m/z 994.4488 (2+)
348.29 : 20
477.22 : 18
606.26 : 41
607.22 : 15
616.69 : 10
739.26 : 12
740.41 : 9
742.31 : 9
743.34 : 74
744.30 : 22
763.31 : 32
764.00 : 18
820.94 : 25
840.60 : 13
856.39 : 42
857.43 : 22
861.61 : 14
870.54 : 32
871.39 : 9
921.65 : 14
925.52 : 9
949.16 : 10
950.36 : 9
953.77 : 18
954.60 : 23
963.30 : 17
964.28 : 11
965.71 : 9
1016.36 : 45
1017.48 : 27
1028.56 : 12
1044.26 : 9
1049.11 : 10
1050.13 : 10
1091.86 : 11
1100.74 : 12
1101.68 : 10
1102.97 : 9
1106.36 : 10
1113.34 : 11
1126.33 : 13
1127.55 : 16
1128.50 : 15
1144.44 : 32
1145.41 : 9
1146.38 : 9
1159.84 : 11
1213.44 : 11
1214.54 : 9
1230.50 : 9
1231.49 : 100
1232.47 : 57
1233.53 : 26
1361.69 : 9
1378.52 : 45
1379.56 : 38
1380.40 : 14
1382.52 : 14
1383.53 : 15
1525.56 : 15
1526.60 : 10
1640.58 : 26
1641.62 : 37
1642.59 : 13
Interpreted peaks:
y3 +EYR(+10.01): 477.22
y4 +E: 606.26
y5 +H: 743.34
y6 +L: 856.39
y7 +C(+57.02): 1016.36
y8 +Q: 1144.44
y9 +S: 1231.49
y10 +F: 1378.52
y11 +F: 1525.56
y11 2+: 763.31
y13 2+ +VD: 870.54
b11: 1382.52
b6-H2O: 739.26
y2 or b3: 348.29
y12 2+ or b13 2+: 820.94
y12 or b13: 1640.58
y4 13C: 607.22
y5 13C: 744.30
y6 13C: 857.43
y7 13C: 1017.48
y8 13C: 1145.41
y9 13C: 1232.47
y10 13C: 1379.56
b11 13C: 1383.53
y11 13C: 1526.60
Putative peptide: TFVDFFSQC(+57.02)LHEEYR(+10.01) (firm)
Chemical formula: C84[13C]6H124N18[15N]4O27S
Mass error: +1.0 ppm
Explained intensity: 61%
Source protein: Very-long-chain 3-oxoacyl-CoA reductase (HSD17B12, Q53GQ0)
Protein positions: 207-221

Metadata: Species: Homo sapiens. The sample: strain: RPE-1; material: cell lysate; extract: GFP nanotrap immunoprecipitation; silac channels: GFP (light), GFP-SNX3 (medium), GFP-SNX12 (heavy). The proteins underwent trypsin digestion. Mass spectrometer LTQ Orbitrap Velos, fragmentation CID. Fragments were measured at unit resolution, so match them within 0.5 m/z.